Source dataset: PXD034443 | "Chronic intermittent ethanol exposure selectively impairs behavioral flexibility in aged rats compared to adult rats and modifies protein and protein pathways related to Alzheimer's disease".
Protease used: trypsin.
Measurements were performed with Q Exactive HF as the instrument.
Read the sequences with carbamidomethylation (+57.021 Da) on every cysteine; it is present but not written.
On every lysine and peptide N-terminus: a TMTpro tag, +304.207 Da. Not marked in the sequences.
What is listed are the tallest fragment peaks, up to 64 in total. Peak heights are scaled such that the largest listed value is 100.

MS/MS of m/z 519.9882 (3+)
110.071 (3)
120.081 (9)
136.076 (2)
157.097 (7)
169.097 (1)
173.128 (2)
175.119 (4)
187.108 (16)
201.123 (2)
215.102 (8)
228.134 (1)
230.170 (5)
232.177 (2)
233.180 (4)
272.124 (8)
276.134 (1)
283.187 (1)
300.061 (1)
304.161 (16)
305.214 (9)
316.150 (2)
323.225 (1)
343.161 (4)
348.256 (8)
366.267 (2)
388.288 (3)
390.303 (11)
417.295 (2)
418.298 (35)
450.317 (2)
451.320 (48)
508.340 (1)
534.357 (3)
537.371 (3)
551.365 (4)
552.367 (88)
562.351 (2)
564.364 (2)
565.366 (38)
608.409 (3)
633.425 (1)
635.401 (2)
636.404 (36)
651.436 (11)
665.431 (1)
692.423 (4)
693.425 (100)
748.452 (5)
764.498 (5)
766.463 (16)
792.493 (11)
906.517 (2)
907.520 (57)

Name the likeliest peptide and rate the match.
- IFAGVDVTK (confidence 99%)

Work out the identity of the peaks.
693.425 b4, 552.367 y2, 907.520 b6, 451.320 y1, 565.366 b2, 636.404 b3, 418.298 b1, 187.108 int VD-CO, 766.463 y4, 390.303 a1, 651.436 y3, 792.493 b5, 305.214 cleaved tag, 120.081 F immonium, 215.102 int VD, 272.124 int GVD, 157.097 int GV, 748.452 y4-H2O, 764.498 a5, 343.161 int AGVD, 608.409 a3, 537.371 a2, 534.357 y2-H2O, 201.123 int VT, 316.150 int DVT, 173.128 int VT-CO, 665.431 a4, 228.134 int AGV, 633.425 y3-H2O, 276.134 int FAG

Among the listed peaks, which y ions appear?
y1, y2, y3 and y4.

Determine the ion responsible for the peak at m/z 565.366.
m/z 565.366 represents b2, namely the first 2 residues (IF), charge 1+.

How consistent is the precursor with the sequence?
A theoretical m/z of 519.9881 puts the error at +0.3 ppm.